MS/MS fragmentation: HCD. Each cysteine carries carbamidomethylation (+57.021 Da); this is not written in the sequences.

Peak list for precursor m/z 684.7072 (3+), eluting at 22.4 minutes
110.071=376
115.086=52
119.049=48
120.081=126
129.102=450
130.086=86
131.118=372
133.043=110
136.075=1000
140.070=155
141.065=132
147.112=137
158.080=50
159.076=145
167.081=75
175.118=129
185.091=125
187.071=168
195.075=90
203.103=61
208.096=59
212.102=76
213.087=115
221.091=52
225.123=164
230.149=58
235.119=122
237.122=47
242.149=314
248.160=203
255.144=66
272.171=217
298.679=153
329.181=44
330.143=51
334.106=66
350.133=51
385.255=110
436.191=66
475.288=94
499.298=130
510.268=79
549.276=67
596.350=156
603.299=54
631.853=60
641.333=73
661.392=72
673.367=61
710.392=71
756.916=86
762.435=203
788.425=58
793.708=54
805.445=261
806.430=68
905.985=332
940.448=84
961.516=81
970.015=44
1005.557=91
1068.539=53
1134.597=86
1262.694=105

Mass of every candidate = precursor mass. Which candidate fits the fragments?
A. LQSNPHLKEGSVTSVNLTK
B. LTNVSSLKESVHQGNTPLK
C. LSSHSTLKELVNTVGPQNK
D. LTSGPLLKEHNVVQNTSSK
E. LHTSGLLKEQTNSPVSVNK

A fits best.

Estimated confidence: secure, 99%
Ions assigned:
* 129.102 = y1-H2O
* 110.071 = immonium H
* 905.985 = y17++
* 242.149 = b2
* 805.445 = y15++
* 762.435 = y7
* 248.160 = y2
* 225.123 = b2-NH3
* 147.112 = y1
* 1262.694 = y12
* 475.288 = y4
* 1005.557 = y10
* 130.086 = y1-NH3
* 756.916 = y14++
* 1134.597 = y11
* 661.392 = y6
* 436.191 = int SNPH
* 631.853 = y12++
* 230.149 = y2-H2O
* 330.143 = int QSN
* 329.181 = b3
* 970.015 = y18++